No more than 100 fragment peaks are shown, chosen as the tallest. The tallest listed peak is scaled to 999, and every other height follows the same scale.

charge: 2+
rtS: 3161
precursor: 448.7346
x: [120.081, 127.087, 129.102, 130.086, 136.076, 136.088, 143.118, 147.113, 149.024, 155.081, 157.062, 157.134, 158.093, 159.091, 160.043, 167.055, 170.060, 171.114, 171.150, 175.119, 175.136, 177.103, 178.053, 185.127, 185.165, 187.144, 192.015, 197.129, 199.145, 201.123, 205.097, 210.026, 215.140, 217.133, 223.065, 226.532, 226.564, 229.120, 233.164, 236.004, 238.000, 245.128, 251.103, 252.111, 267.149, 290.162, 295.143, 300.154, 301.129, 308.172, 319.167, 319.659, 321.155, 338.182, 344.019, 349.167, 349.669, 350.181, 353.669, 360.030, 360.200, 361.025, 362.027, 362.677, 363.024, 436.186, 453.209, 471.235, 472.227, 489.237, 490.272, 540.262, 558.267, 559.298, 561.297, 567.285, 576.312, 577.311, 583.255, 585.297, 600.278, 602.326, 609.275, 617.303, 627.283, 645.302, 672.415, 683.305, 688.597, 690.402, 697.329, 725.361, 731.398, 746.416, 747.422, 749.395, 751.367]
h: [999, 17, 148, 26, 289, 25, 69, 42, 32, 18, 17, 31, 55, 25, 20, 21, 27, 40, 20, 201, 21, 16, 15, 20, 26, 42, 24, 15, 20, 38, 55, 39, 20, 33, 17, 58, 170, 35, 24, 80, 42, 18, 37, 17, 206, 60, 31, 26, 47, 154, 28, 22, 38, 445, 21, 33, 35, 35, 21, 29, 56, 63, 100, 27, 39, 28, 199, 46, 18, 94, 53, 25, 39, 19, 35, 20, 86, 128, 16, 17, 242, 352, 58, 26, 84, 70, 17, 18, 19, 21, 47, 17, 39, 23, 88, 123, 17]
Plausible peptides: {"FFLENAR": "95%"}
Chemical formula: C42H61N11O11; Monoisotopic mass: 895.4552 Da; Error: -0.6 ppm; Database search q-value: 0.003; Protein: cysteine-S-conjugate beta-lyase (Ferpe_0257, H9UA60); Position in protein: 340-346; Organism: Fervidobacterium pennivorans; Measured neutral mass: 895.455 Da; Stretches of unproven order: N5-A6
Fragment annotation:
175.119	y1
360.200	y3
489.237	y4
245.128	y4^2
602.326	y5
749.395	y6
295.143	b2
158.093	y1-17
471.235	y4-18
585.297	y5-17
267.149	a2
120.081	immonium F

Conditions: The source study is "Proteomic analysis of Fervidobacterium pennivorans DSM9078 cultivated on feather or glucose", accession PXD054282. Taxonomy: Fervidobacterium pennivorans DSM 9078. Conditions of this sample: strain: DSM 9078; genome: CP003260. Peptides were generated by digestion with trypsin. Analysis was carried out on Orbitrap Exploris 480.